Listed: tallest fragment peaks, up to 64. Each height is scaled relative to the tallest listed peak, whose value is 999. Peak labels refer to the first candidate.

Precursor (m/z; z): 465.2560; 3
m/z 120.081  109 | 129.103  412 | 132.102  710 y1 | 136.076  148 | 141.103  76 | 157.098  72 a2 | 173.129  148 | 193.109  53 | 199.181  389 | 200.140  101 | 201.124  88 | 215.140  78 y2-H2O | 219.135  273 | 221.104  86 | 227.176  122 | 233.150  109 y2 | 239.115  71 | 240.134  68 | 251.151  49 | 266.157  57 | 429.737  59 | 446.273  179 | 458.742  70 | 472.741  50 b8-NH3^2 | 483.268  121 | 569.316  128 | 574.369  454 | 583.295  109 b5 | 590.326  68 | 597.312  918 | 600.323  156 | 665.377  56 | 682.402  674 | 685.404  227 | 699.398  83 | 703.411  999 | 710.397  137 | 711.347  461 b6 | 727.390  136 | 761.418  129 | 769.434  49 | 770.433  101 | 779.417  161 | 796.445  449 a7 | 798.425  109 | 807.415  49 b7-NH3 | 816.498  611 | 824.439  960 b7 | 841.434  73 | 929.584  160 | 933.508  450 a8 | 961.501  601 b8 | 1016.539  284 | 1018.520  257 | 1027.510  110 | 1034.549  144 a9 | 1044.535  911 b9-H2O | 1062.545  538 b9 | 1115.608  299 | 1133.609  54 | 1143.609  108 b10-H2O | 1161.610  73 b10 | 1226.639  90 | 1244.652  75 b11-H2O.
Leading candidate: SPRNQQLHTVTL
Assignment confidence: confident, 99%
Could also be: none in contention
Mods: none
Chemical formula: C59H100N20O19
Theoretical neutral mass: 1392.7474 Da
Precursor mass error: -0.9 ppm
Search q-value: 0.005
From protein: ETS-related transcription factor Elf-1 (ELF1, P32519)
Location: 432-443
Observed mass: 1392.746 Da
Order not shown by the fragments: S1-Q5

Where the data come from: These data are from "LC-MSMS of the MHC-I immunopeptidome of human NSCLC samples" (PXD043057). Origin (species): Homo sapiens. Conditions of this sample: material: lung tumor tissue; clinical group: non-small cell lung carcinoma; extract: MHC class I immunoprecipitation (W6/32), eluted peptides. No digest: the peptides were measured without adding a protease. The experiment used orbitrap as its mass spectrometer.